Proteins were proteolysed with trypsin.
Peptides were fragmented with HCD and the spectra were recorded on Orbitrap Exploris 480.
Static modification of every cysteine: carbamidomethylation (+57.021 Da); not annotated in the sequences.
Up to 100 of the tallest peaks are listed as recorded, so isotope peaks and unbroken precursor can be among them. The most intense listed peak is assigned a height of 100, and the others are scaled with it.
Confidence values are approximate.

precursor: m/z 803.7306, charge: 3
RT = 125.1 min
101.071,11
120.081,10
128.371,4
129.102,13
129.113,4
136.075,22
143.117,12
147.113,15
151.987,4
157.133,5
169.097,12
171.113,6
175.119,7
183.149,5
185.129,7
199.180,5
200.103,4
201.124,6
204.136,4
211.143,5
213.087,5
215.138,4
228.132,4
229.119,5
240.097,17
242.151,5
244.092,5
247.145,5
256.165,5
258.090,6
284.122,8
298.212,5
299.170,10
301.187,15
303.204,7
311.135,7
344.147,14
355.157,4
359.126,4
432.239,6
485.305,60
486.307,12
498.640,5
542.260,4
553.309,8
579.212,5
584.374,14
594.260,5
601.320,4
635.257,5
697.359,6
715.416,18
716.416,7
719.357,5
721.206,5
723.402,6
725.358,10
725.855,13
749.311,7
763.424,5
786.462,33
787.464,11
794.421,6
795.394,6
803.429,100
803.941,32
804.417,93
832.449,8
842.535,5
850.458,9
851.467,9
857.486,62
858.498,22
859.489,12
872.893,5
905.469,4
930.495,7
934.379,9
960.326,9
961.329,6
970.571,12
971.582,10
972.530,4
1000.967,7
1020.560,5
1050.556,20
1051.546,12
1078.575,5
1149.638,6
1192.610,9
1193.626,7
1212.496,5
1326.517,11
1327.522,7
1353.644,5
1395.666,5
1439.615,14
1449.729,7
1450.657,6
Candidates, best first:
* AVQDDGYGQYDNLIAAMVPALGK [confident]
Modifications: none; Chemical formula: C106H165N27O35S; Intensity explained: 36%; Cleavages seen: 14 of 22; Observed mass: 2408.170 Da; Residues the ladder does not order: A1-V2, D4-Y7, G8-Q9, Y10-D11, P19-L21
What each peak is:
- imm Q, 101.071
- y1-H2O, 129.102
- imm Y, 136.075
- a2, 143.117
- y1, 147.113
- b2, 171.113
- y2, 204.136
- int ALG, 242.151
- int IAA, 256.165
- int LIA, 298.212
- b3, 299.170
- y5, 485.305
- y5 isotope, 486.307
- y6, 584.374
- y7, 715.416
- y7 isotope, 716.416
- b7, 749.311
- y8, 786.462
- y8 isotope, 787.464
- y9, 857.486
- b9, 934.379
- y10, 970.571
- y10 isotope, 971.582
- b11, 1212.496
- b12, 1326.517
- b12 isotope, 1327.522
- b13, 1439.615